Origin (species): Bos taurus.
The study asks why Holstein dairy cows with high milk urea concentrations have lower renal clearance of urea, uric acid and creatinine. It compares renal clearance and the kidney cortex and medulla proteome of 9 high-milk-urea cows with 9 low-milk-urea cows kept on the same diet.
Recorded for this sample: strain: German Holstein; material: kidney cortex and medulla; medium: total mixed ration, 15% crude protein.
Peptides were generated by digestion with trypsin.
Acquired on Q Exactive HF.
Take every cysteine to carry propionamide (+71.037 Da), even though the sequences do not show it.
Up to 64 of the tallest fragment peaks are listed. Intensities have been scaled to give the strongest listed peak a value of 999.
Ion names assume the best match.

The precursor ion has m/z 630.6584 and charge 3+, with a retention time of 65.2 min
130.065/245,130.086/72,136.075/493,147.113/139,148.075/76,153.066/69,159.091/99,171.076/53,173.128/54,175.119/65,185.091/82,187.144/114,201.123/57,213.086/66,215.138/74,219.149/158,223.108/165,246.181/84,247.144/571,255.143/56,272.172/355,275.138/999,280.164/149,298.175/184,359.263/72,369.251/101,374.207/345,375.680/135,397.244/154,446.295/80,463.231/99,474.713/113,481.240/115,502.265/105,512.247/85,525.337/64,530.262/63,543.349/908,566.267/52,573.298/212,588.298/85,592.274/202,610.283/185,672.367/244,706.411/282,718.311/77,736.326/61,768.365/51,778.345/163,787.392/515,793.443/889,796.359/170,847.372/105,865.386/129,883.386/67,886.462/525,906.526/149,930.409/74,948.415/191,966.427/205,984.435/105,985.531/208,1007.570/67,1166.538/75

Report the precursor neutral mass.
1888.953 Da [(m/z − 1.00728) × 3].

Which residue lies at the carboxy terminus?
That is lysine (K).

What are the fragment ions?
543.349 = y5; 793.443 = y7; 136.075 = imm Y; 706.411 = y6; 966.427 = b8-18; 592.274 = b5-18; 610.283 = b5; 298.175 = PSL internal; 796.359 = b6; 778.345 = b6-18; 397.244 = PSLV internal; 280.164 = PSL-18 internal; 906.526 = y8; 147.113 = y1; 865.386 = b7-18; 481.240 = b4; 984.435 = b8; 159.091 = imm W; 463.231 = b4-18; 246.181 = y2; 185.091 = PS internal; 446.295 = y4; 1166.538 = b10-18; 215.138 = y4-17^2; 359.263 = y3; 130.086 = y1-17; 1007.570 = y9; 883.386 = b7; 213.086 = b2-18; 525.337 = y5-18; 201.123 = LS internal; 173.128 = LS-28 internal; 566.267 = LHEW internal; 768.365 = a6

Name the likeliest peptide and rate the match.
ETLHEWSTLSYPSLVK
Conf.: 99%
Close rivals: n/a